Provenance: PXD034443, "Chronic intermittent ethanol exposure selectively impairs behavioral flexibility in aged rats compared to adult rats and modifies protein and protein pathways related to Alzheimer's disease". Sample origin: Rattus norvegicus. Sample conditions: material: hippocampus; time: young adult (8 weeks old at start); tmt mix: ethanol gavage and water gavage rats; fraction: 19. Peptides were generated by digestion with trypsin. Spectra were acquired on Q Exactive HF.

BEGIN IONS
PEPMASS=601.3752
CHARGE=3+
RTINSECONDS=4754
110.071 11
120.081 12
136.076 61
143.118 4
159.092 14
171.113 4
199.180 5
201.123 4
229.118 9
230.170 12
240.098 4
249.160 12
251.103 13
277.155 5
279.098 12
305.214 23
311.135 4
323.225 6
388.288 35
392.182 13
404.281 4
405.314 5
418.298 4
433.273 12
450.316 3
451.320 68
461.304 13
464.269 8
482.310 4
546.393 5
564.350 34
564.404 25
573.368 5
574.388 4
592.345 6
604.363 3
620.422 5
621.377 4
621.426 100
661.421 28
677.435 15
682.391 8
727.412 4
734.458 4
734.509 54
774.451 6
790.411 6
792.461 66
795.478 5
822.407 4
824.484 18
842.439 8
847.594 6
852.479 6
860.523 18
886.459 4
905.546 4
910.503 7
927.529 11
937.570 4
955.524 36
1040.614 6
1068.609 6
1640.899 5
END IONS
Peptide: MK[TMTpro]LDYILGLK[TMTpro]
Match confidence: confident
Formula: C72[13C]14H146N14[15N]4O20S; Mass error: +0.3 ppm; Share of listed intensity explained: 70%; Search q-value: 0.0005; Measured neutral mass: 1801.104 Da; Order taken from the database: M1-K2
Fragment matches:
- 451.320: y1
- 564.404: y2
- 621.426: y3
- 734.509: y4
- 847.594: y5
- 564.350: b2
- 677.435: b3
- 792.461: b4
- 955.524: b5
- 1068.609: b6
- 546.393: y2-H2O
- 774.451: b4-H2O
- 927.529: a5
- 1040.614: a6
- 143.118: int LG-CO
- 171.113: int LG
- 201.123: int LD-CO
- 229.118: int LD
- 249.160: int YI-CO
- 251.103: int DY-CO
- 277.155: int YI
- 279.098: int DY
- 392.182: int LDY
- 661.421: int K[TMTpro]LD
- 824.484: int K[TMTpro]LDY
- 136.076: Y immonium
- 305.214: cleaved tag